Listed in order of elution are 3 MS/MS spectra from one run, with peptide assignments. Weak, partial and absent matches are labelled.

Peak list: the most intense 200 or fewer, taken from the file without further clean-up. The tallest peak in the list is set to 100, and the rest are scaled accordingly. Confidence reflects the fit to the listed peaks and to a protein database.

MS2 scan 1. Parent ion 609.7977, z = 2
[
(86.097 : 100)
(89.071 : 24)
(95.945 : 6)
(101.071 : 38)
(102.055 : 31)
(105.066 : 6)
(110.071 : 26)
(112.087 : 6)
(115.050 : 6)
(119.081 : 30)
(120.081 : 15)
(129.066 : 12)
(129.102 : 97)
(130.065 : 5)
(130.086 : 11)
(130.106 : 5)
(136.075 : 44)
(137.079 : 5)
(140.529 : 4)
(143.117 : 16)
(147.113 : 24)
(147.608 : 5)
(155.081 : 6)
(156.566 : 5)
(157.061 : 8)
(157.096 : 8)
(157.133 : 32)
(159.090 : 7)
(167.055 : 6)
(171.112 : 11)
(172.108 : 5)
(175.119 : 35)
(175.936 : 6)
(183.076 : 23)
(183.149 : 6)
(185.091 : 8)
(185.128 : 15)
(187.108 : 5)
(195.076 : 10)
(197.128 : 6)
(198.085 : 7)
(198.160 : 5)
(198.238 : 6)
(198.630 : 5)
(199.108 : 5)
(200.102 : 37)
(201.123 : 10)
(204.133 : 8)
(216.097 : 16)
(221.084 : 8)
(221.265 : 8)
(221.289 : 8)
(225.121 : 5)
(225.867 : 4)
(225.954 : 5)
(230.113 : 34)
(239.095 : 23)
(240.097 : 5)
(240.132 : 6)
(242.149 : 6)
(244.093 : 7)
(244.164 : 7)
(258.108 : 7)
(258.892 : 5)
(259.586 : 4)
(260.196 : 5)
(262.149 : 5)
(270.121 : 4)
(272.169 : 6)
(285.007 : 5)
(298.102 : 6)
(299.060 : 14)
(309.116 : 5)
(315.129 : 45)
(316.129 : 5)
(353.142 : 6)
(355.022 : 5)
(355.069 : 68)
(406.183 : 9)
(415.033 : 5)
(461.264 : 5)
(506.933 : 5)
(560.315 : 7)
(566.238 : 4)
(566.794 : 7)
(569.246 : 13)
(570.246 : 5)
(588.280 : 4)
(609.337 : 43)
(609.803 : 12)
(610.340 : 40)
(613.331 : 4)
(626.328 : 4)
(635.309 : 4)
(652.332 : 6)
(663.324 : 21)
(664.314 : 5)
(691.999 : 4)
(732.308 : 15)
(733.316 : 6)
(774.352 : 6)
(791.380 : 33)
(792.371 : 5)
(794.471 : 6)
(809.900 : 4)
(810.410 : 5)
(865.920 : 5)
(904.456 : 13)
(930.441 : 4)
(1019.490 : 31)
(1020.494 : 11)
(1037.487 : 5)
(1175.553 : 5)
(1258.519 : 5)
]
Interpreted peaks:
86.097 Imm-L/I
101.071 Imm-Q
112.087 Imm-R-NH3
172.108 a2
175.119 y1
183.076 b2-NH3
200.102 b2
262.149 y2
298.102 b3-NH3
315.129 b3
316.129 b3 13C
560.315 y5
663.324 y6
774.352 y7-NH3
791.380 y7
904.456 y8
1019.490 y9
1020.494 y9 13C
Proposed peptide: AQDIQCGLQSR - almost certain
Likely also present: ALEQKPDDAQYYCQR (3+, m/z 609.95): b2 185.128, y3 406.183, y4 569.246, y5 732.308, y10 1258.519

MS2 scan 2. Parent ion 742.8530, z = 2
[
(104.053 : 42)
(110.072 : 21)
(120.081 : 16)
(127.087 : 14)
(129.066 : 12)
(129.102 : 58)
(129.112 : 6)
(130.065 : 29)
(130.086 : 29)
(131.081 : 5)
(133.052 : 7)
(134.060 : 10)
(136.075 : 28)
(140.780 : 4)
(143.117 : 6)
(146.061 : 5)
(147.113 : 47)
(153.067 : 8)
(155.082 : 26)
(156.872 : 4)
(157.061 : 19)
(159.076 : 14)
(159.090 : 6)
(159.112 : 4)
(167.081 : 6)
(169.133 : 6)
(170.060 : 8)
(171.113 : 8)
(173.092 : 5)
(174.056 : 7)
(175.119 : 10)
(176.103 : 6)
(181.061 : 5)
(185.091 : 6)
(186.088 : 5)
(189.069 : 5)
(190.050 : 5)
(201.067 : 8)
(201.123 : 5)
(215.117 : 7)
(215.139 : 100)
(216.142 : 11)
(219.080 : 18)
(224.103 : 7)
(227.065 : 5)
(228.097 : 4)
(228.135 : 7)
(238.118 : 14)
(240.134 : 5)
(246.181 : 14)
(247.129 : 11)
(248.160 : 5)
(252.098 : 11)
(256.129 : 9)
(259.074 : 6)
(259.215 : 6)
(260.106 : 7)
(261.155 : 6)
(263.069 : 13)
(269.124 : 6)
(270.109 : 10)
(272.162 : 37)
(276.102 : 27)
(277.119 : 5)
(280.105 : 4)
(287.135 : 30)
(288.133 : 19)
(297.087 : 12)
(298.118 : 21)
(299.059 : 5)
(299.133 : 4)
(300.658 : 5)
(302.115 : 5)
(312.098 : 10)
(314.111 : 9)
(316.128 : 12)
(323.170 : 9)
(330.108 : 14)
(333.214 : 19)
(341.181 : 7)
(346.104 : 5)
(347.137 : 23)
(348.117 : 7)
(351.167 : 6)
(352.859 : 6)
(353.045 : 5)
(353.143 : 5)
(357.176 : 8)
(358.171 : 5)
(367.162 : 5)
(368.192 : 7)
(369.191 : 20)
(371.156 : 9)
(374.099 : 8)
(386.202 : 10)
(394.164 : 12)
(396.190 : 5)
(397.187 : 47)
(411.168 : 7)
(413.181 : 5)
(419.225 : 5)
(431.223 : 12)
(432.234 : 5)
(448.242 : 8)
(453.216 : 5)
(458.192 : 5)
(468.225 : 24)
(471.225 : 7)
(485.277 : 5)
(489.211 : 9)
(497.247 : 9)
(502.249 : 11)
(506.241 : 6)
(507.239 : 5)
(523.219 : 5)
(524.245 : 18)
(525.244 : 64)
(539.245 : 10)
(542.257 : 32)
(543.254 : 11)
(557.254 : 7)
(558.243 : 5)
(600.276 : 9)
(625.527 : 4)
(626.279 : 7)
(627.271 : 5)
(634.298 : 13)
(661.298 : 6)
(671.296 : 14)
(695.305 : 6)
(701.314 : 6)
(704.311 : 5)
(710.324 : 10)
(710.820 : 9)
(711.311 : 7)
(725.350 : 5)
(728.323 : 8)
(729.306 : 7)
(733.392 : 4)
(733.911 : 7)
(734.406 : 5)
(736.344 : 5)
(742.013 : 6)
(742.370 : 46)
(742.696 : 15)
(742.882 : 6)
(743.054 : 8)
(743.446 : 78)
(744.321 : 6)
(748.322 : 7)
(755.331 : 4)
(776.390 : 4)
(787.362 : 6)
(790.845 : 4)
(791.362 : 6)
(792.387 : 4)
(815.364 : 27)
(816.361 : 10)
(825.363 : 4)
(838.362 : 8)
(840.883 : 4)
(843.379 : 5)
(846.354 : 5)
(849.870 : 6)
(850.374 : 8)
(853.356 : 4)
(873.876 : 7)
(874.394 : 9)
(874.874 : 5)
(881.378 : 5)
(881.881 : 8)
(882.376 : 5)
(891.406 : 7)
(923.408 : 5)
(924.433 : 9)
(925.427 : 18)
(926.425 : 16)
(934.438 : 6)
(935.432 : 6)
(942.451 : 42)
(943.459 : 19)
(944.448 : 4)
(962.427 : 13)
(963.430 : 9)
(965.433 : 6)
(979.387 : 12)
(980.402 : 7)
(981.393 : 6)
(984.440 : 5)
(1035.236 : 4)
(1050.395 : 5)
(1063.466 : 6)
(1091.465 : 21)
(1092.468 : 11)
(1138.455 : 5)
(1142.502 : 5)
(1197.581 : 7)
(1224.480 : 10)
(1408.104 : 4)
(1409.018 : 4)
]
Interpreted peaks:
131.081 a2
159.076 b2
215.139 y2
216.142 y2 13C
238.118 internal PSA-H2O
256.129 internal PSA
269.124 b3-H2O
270.109 b3-NH3
272.162 y3
287.135 b3
358.171 internal SVNG
367.162 b4-NH3
368.192 y4-H2O
371.156 internal PGDT
386.202 y4
453.216 b5-H2O
471.225 b5
485.277 y5
524.245 b6-H2O
525.244 b6-H2O 13C
542.257 b6
557.254 internal PGDTSV
924.433 y10-H2O
925.427 y10-NH3
926.425 y10-NH3 13C
942.451 y10
943.459 y10 13C
1197.581 y13
Proposed peptide: TGQPSAPGDTSVNGPV via the M+1 peak - more likely than not
Likely also present: RAGGEESQFEM[Oxidation]DI (2+, m/z 742.82): y2 247.129, y3 394.164, b6 600.276, b8 815.364, b9 962.427

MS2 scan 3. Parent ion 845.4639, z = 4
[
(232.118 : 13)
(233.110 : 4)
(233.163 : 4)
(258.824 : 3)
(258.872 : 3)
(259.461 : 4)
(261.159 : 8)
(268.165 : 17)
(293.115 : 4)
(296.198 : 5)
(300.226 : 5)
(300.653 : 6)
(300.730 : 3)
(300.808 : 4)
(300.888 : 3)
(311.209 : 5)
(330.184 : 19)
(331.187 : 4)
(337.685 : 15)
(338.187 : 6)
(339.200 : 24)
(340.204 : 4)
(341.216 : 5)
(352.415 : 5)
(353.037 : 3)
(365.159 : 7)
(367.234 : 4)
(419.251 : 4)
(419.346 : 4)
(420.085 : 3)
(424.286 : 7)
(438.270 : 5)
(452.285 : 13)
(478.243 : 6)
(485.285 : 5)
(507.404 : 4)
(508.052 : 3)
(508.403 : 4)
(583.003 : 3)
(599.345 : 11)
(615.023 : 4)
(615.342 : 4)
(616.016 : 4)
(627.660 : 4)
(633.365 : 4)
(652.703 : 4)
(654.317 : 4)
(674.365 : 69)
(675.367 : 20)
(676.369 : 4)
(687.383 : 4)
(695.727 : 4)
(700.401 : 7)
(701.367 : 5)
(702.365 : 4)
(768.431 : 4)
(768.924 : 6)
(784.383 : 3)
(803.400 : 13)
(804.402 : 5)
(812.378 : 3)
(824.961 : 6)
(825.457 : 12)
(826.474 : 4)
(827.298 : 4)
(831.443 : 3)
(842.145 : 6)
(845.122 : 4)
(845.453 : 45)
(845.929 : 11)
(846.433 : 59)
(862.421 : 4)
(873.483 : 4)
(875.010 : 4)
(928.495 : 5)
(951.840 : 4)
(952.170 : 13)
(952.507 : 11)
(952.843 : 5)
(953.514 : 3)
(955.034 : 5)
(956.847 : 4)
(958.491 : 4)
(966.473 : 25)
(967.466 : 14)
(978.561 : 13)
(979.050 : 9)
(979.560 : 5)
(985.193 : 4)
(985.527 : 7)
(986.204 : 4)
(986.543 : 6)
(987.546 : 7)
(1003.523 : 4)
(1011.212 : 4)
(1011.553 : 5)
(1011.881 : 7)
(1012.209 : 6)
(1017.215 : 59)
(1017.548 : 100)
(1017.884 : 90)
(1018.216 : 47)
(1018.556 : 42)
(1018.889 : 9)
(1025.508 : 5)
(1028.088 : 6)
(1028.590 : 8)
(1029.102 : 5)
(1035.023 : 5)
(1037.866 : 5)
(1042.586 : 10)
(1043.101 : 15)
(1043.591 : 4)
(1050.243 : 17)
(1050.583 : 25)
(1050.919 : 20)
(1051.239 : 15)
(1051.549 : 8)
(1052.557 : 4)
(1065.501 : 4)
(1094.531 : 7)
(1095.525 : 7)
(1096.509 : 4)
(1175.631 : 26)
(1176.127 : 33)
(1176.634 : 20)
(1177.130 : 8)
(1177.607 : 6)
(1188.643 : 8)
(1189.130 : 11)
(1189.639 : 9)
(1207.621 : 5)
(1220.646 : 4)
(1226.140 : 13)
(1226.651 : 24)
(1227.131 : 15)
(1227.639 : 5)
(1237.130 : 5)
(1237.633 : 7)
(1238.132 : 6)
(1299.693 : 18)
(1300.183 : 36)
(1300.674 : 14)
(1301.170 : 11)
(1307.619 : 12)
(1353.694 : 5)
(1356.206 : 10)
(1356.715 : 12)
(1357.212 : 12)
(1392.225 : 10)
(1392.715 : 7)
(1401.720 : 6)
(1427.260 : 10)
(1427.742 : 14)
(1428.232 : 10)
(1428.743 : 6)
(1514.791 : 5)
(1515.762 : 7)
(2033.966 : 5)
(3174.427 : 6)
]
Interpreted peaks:
268.165 internal PVA
296.198 internal VVP
330.184 b3
331.187 b3 13C
337.685 y6++
338.187 y6++ 13C
339.200 internal PIQ
340.204 internal PIQ 13C
365.159 y3
367.234 internal VPVA
452.285 internal PVAAL
478.243 y4
674.365 y6
675.367 y6 13C
676.369 y6 13C2
701.367 y12++
803.400 y7
804.402 y7 13C
951.840 y25+++
952.170 y25+++ 13C
952.507 y25+++ 13C2
952.843 y25+++ 13C3
966.473 y8
1017.215 y27+++
1017.548 y27+++ 13C
1017.884 y27+++ 13C2
1018.216 y27+++ 13C3
1050.243 y28+++
1050.583 y28+++ 13C
1050.919 y28+++ 13C2
1094.531 y9
1095.525 y9 13C
1175.631 y20++
1176.127 y20++ 13C
1176.634 y20++ 13C2
1177.130 y20++ 13C3
1207.621 y10
1226.140 y21++
1226.651 y21++ 13C
1299.693 y22++
1356.206 y23++
1356.715 y23++ 13C
1357.212 y23++ 13C2
1401.720 y12
1427.260 y25++
1514.791 y13
Proposed peptide: MVVPVAALFTPLKERPDLPPIQYEPVLCSR - almost certain

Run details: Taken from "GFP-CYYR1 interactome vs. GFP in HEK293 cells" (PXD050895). Sample source (organism): Homo sapiens. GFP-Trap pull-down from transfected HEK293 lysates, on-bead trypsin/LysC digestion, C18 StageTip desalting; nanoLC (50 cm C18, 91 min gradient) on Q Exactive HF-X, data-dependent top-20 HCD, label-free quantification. Sample details: strain: HEK293; material: cell lysate; extract: GFP-Trap affinity pull-down. The protein sample was treated with trypsin for digestion. Mass spectrometer Q Exactive HF-X, fragmentation HCD.